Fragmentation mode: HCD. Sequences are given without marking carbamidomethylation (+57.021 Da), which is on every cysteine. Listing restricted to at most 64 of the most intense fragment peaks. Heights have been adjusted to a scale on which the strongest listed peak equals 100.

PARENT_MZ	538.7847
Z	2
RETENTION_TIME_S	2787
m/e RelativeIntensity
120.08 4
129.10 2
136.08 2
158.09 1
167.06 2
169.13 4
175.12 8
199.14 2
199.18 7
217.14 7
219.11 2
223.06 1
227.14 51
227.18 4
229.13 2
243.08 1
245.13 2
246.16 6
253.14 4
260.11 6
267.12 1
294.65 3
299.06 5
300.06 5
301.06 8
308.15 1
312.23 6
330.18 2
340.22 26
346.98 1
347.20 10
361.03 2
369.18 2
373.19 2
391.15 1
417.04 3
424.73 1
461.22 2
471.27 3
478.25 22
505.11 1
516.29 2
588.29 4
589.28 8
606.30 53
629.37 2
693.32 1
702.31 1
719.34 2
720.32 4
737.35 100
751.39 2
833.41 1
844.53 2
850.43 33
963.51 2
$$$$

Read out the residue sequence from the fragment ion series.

Precursor: m/z 538.7847; charge: 2+; neutral mass: 1075.555 Da.

y-ion series, C-terminus onward, starting at 19.018 (water plus a proton):
y1 175.12: +156.10 = R
y2 246.16: +71.04 = A
y3 347.20: +101.04 = T
y4 478.25: +131.05 = M
y5 606.30: +128.05 = Q
y6 737.35: +131.05 = M
y7 850.43: +113.08 = L/I
y8 963.51: +113.08 = L/I
Delta (MH+ - last y): 113.05 = A with the terminal +42.01

Starting from a proton (1.007), the b series reads from the N-terminus:
b(n) 227.14: +226.13 = a stretch that the mass alone does not identify
b(n) 340.22: +113.08 = L/I
b(n) 471.27: +131.05 = M

The peptide assignment is [Acetyl]-ALLMQMTAR, for which the calculated mass is 1075.552 Da. The ladders do not distinguish L from I.

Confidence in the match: secure, 99%
Assignments: y6 737.35 | y5 606.30 | b2 227.14 | y7 850.43 | b3 340.22 | y4 478.25 | y3 347.20 | y1 175.12 | y5-NH3 589.28 | internal LL-CO 199.18 | internal LM-CO 217.14 | a3 312.23 | y2 246.16 | internal MQ 260.11 | internal LL 227.18 | y5-H2O 588.29 | y6-NH3 720.32 | y5-H2O²⁺ 294.65 | b4 471.27 | y6²⁺ 369.18 | y8 963.51 | internal LMQ 373.19 | y2-NH3 229.13 | y4-NH3 461.22 | y3-NH3 330.18 | a2 199.14 | internal LM 245.13 | y6-H2O 719.34 | y1-NH3 158.09 | y7-NH3 833.41 | internal MQM 391.15